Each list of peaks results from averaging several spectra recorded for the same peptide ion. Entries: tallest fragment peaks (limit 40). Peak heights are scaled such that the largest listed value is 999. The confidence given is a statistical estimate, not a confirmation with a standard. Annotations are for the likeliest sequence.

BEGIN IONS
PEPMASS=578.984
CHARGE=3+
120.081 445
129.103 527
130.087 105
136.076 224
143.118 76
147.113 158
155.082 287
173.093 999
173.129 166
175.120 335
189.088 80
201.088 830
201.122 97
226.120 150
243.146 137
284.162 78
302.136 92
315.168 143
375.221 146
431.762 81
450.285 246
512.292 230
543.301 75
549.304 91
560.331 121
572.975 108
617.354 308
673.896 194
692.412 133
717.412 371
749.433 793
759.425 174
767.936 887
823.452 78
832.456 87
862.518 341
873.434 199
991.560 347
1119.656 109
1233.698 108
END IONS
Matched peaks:
- 175.12: y1
- 450.29: y3
- 692.41: y5
- 749.43: y6
- 375.22: y6^2
- 862.52: y7
- 431.76: y7^2
- 991.56: y8
- 1119.66: y9
- 560.33: y9^2
- 1233.70: y10
- 617.35: y10^2
- 673.90: y11^2
- 717.41: y12^2
- 767.94: y13^2
- 512.29: y13^3
- 832.46: y14^2
- 201.09: b2
- 302.14: b3
- 873.43: b8
- 759.43: y13-17^2
- 823.45: y14-18^2
- 173.09: a2
- 173.13: internal SI-28
- 189.09: internal TS
- 201.12: internal SI
- 243.15: internal NK
- 315.17: internal SIN
- 120.08: immonium F
Leading candidate: AETSINKEIGLEFKR
Assignment confidence: very strong, 99%
Lower-ranked matches: none in contention
Mods: none
Chemical formula: C76H127N21O25
Theoretical neutral mass: 1733.9312 Da
Bond coverage: 12 of 14
Protein match: Ferrienterobactin receptor (fepA, P05825)

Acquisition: The sample originates from Escherichia coli. Fragmentation = HCD.